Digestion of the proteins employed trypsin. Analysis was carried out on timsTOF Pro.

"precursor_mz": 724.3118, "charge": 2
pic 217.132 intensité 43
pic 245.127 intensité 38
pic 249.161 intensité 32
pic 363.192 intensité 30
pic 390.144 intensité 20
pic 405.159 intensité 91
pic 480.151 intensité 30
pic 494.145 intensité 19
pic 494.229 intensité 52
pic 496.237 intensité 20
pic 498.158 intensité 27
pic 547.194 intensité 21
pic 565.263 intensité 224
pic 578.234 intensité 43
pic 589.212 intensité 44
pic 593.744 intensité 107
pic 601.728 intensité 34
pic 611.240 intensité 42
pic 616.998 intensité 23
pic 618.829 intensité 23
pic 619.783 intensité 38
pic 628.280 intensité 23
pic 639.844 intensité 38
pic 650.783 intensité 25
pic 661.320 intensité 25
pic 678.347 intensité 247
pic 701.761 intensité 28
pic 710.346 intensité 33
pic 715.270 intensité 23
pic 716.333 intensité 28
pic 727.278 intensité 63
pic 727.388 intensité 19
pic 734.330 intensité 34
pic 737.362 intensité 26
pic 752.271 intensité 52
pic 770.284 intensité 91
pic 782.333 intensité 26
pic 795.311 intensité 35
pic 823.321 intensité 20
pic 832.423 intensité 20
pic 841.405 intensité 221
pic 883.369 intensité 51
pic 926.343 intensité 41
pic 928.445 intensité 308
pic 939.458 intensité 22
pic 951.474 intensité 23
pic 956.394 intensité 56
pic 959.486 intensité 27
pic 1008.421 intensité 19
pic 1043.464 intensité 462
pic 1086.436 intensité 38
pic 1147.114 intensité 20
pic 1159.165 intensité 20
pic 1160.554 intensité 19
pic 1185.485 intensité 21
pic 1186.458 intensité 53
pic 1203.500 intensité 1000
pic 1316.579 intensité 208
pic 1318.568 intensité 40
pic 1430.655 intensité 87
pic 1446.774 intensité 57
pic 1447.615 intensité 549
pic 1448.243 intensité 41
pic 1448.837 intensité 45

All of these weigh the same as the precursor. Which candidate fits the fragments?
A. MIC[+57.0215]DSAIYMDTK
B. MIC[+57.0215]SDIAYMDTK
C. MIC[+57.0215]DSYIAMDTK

The answer is C, MIC[+57.0215]DSYIAMDTK.

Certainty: 0.99
Fragment annotation:
m/z 1203.50: y10
m/z 1447.62: prec
m/z 1043.46: y9
m/z 928.45: y8
m/z 678.35: y6
m/z 565.26: y5
m/z 841.41: y7
m/z 1316.58: y11
m/z 593.74: y10-NH3^2
m/z 405.16: b3
m/z 770.28: b6
m/z 1186.46: y10-NH3
m/z 494.23: y4
m/z 752.27: b6-H2O
m/z 883.37: b7
m/z 589.21: b5-H2O
m/z 245.13: b2
m/z 363.19: y3
m/z 661.32: y6-NH3
m/z 1185.49: y10-H2O